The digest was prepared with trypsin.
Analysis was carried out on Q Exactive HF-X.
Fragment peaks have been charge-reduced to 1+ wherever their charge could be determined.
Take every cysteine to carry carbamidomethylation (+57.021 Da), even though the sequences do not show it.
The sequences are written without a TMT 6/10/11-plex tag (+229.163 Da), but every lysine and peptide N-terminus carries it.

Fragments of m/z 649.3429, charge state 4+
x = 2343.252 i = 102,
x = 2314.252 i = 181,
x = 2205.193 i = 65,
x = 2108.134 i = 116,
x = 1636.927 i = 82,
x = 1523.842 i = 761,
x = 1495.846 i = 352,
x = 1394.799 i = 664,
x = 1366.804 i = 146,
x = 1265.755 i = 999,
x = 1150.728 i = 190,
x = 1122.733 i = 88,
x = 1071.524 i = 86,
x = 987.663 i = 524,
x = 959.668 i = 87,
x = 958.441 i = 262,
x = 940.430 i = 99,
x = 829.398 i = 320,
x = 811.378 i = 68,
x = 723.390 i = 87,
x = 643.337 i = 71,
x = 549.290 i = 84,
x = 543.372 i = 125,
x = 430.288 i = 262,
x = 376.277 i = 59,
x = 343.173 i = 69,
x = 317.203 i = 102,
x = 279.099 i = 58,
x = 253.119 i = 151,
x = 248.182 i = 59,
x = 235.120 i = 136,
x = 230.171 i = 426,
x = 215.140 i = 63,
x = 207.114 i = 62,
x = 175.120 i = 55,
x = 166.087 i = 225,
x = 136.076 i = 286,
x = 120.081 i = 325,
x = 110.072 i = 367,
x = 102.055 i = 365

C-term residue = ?
Phenylalanine, written F.

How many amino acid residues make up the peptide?
The peptide has 18 residues.

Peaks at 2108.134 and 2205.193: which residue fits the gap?
For a gap of 97.059, the match is proline (P), with residue mass 97.053.

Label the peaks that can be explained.
y1 +F (166.087), y2 +S (253.119), y5 +RPH (643.337), y7 +GE (829.398), y8 +E (958.441), y9 +L (1071.524), b1 +S (317.203), b2 +I (430.288), b3 +L (543.372), b5 +SK (987.663), b6 +Y (1150.728), b7 +D (1265.755), b8 +E (1394.799), b9 +E (1523.842), b10 +L (1636.927), b14 (2108.134), b15 +P (2205.193), y8-H2O (940.430), a5 (959.668), a6 (1122.733), a8 (1366.804), a9 (1495.846), internal PH (235.120), internal YD (279.099), internal GER (343.173), internal SKYD (723.390), immonium E (102.055), immonium H (110.072), immonium F (120.081), immonium Y (136.076), whole tag (230.171)

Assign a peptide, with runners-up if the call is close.
1. SILSKYDEELEGERPHSF (prob. 99%)

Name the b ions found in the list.
b1, b2, b3, b5, b6, b7, b8, b9, b10, b14 and b15.

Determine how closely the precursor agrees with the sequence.
The m/z should be 649.3430 in theory, so the error is -0.2 ppm.